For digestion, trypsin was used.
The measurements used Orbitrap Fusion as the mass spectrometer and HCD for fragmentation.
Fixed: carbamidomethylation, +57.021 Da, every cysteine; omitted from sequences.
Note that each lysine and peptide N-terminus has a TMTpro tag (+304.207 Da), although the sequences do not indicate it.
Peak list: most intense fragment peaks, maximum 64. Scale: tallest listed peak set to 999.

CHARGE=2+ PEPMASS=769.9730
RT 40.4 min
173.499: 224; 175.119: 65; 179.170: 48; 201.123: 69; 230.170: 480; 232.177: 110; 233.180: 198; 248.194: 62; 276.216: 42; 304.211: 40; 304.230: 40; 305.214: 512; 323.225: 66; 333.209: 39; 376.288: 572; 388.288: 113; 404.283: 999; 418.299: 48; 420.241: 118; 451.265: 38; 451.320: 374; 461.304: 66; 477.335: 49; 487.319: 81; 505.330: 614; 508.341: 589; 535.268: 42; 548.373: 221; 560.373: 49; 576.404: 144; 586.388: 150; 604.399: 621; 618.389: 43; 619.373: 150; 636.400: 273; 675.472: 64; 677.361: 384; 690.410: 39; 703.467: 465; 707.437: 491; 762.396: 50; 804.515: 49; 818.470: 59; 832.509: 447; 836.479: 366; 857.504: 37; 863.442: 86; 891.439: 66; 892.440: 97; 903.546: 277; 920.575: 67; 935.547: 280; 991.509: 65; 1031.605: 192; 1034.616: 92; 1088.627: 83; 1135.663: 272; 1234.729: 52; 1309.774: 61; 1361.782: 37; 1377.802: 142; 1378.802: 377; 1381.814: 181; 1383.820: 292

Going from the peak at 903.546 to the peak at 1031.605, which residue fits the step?
Subtraction gives 128.059, which matches the residue mass of glutamine (Q) (128.059).

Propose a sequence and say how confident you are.
VTVVEAQGK
How sure: confident, 99%

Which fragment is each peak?
y1 451.32, y2 508.34, y3 636.40, y4 707.44, y5 836.48, y6 935.55, y7 1034.62, y8 1135.66, b1 404.28, b2 505.33, b3 604.40, b4 703.47, b5 832.51, b6 903.55, b7 1031.61, b8 1088.63, y3-H2O 618.39, y3-NH3 619.37, y4-NH3 690.41, y5-H2O 818.47, b2-H2O 487.32, b3-H2O 586.39, a1 376.29, a2 477.34, a3 576.40, a4 675.47, a5 804.52, internal-TV 201.12, cleaved tag 305.21